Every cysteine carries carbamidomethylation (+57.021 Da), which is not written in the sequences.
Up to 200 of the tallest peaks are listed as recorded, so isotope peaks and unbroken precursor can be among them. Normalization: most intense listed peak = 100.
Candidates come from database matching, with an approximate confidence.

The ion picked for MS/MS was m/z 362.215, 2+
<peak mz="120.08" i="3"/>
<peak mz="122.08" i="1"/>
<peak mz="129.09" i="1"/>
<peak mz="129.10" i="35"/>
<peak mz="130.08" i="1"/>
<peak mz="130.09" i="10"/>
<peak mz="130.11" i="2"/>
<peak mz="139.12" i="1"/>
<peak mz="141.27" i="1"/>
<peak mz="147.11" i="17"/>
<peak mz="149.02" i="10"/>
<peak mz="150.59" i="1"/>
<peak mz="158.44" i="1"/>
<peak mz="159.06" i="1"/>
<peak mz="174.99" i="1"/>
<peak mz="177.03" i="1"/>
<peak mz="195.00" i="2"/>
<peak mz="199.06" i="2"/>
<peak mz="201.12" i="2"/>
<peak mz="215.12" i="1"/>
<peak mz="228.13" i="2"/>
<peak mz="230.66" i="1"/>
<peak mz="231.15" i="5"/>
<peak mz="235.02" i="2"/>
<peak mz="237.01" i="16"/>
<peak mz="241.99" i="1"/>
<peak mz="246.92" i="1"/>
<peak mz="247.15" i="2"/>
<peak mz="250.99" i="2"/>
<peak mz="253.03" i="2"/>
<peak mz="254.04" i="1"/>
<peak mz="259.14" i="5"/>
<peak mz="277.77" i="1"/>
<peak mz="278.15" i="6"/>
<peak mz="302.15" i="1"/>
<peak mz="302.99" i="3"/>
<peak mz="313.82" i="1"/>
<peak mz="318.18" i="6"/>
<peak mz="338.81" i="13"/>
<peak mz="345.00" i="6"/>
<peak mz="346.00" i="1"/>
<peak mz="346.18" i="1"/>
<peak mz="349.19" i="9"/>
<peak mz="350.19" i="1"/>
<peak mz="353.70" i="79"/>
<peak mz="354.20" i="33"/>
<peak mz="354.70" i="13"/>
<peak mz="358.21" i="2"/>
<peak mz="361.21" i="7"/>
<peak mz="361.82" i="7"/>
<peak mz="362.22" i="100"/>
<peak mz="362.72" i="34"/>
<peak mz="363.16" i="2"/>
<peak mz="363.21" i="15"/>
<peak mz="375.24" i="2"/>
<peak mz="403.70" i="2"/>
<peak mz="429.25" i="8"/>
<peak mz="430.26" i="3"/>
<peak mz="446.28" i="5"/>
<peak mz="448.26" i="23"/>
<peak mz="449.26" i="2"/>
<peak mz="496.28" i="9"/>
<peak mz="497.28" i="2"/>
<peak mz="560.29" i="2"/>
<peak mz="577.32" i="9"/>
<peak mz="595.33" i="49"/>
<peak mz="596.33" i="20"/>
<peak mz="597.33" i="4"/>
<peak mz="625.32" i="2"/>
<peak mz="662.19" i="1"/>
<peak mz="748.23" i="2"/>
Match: KFVAMK
Confidence in the match: confident
Modified residues: none | Monoisotopic mass: 722.4149 Da | Species: Homo sapiens | Neutral mass: 722.415 Da | Order not shown by the fragments: none
Marked peaks:
  362.22 precursor 2+
  353.70 precursor-NH3 2+
  595.33 y5
  129.10 y1-H2O
  362.72 precursor 2+ isotope
  354.20 precursor-NH3 2+ isotope
  448.26 y4
  596.33 y5 isotope
  147.11 y1
  354.70 precursor-NH3 2+ 2nd isotope
  130.09 y1-NH3
  349.19 y3
  577.32 b5
  429.25 b4-NH3
  278.15 y2
  318.18 int FVA
  446.28 b4
  259.14 b2-NH3
  597.33 y5 2nd isotope
  430.26 b4-NH3 isotope
  120.08 F immonium
  247.15 int FV
  449.26 y4 isotope
  375.24 b3
  560.29 b5-NH3
  130.11 y1-H2O isotope
  358.21 b3-NH3
  302.15 int VAM
  350.19 y3 isotope

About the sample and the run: The analysed material came from Homo sapiens. Enzyme used for proteolysis: trypsin. The fragmentation method was HCD.